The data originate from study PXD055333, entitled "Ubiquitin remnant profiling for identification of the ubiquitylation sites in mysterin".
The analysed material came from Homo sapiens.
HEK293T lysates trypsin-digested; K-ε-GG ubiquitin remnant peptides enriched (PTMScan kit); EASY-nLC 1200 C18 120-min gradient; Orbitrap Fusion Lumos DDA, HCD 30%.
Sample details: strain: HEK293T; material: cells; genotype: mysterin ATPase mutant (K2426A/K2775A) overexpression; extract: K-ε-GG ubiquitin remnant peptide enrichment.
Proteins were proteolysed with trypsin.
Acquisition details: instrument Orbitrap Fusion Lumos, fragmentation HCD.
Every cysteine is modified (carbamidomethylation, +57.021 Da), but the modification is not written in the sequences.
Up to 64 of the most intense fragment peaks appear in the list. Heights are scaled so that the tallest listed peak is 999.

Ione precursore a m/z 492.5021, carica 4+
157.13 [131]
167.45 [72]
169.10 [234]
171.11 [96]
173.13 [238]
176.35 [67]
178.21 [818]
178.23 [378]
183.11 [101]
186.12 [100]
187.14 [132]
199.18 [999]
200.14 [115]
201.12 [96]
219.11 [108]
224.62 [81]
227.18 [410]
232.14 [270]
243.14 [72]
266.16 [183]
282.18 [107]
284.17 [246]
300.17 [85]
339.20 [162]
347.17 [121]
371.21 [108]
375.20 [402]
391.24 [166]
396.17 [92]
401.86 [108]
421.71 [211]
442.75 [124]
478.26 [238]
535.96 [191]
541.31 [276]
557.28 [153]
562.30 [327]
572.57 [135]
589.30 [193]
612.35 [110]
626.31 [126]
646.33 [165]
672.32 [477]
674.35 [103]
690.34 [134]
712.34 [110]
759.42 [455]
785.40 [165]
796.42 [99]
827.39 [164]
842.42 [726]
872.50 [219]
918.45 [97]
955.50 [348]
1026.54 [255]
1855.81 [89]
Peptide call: QVK[+114.0429]EMNPALGIDCLHK - confident
PTMs: a diglycine remnant of ubiquitin on K3 | Monoisotopic mass: 1965.9765 Da | Intensity explained: 35% | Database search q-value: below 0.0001 | Protein: T-complex protein 1 subunit epsilon (CCT5, P48643) | Species: Homo sapiens | Measured neutral mass: 1965.979 Da
Fragment matches: {"a2+": 200.14, "y2-H2O+": 266.16, "int PAL": 282.18, "y2+": 284.17, "int PALG": 339.20, "y10+++": 375.20, "y7++": 421.71, "y8++": 478.26, "y4+": 557.28, "y10++": 562.30, "y5+": 672.32, "b5-H2O+": 712.34, "y6+": 785.40, "y7+": 842.42, "y8+": 955.50, "y9+": 1026.54}